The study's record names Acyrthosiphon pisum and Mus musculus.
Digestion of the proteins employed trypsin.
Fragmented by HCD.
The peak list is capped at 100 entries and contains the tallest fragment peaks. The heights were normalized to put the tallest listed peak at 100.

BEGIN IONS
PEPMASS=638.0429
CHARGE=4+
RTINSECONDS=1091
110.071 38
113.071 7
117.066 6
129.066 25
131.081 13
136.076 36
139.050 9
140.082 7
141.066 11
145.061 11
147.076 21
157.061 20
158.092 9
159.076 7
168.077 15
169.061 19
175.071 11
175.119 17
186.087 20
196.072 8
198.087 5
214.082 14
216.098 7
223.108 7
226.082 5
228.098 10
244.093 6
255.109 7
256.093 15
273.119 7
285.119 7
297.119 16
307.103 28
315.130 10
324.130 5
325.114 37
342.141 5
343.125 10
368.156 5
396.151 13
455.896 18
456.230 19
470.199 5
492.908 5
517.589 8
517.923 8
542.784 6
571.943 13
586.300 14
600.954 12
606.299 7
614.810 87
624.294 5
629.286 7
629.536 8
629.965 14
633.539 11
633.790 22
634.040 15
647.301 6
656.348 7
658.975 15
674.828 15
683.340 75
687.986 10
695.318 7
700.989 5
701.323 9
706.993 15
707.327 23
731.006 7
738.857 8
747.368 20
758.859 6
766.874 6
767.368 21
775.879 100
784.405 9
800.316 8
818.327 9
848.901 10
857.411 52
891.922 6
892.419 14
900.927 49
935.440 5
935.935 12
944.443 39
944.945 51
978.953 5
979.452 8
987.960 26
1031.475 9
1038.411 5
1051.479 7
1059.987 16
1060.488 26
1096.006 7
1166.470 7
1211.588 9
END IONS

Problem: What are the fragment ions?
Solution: {"y1": 175.119, "y4": 456.230, "y6": 656.348, "y7": 784.405, "y10++": 542.784, "y11++": 586.300, "y12++": 614.810, "y13++": 683.340, "y13+++": 455.896, "y14++": 747.368, "y15++": 775.879, "y15+++": 517.589, "y16++": 857.411, "y16+++": 571.943, "y17++": 900.927, "y17+++": 600.954, "y18++": 944.443, "y18+++": 629.965, "y19++": 987.960, "y19+++": 658.975, "y20++": 1031.475, "y20+++": 687.986, "y21++": 1059.987, "y21+++": 706.993, "b2": 186.087, "b3": 273.119, "y12-NH3": 1211.588, "y12-NH3++": 606.299, "y13-NH3++": 674.828, "y14-NH3++": 738.857, "y15-H2O++": 766.874, "y16-NH3++": 848.901, "y17-H2O++": 891.922, "y17-NH3++": 892.419, "y18-H2O++": 935.440, "y18-NH3++": 935.935, "y19-H2O++": 978.953, "y19-NH3++": 979.452, "y21-NH3++": 1051.479, "b2-H2O": 168.077, "b2-NH3": 169.061, "b3-H2O": 255.109, "b3-NH3": 256.093, "b4-H2O": 342.141, "b4-NH3": 343.125, "b6-H2O": 470.199, "b10-H2O": 818.327, "b12-H2O": 1038.411, "b13-H2O": 1166.470, "a2": 158.092, "p-H2O++++": 633.539, "p-NH3++++": 633.790, "internal GS-CO": 117.066, "internal AG": 129.066, "internal SA-CO": 131.081, "internal SA-H2O": 141.066, "internal GS": 145.061, "internal SS-CO": 147.076, "internal SS-H2O": 157.061, "internal SA": 159.076, "internal SS": 175.071, "internal QS-H2O": 198.087, "internal QS": 216.098, "H immonium": 110.071, "Y immonium": 136.076, "y15+++ 13C": 517.923, "p-NH3++++ 13C": 634.040, "y21+++ 13C": 707.327, "y18++ 13C": 944.945, "y21++ 13C": 1060.488}

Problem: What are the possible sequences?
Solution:
- QGSSAGSSSSYGQHGSGSRQSLGHSR (prob. 0.99)

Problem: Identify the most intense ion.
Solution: The peak at m/z 775.879 comes from y15++, that is, the last 15 residues (GQHGSGSRQSLGHSR), charge 2+.

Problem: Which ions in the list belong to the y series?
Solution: y1, y4, y6, y7, y10, y11, y12, y13, y14, y15, y16, y17, y18, y19, y20 and y21.

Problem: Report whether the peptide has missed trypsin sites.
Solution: Missed cleavage count: 1; located after R19.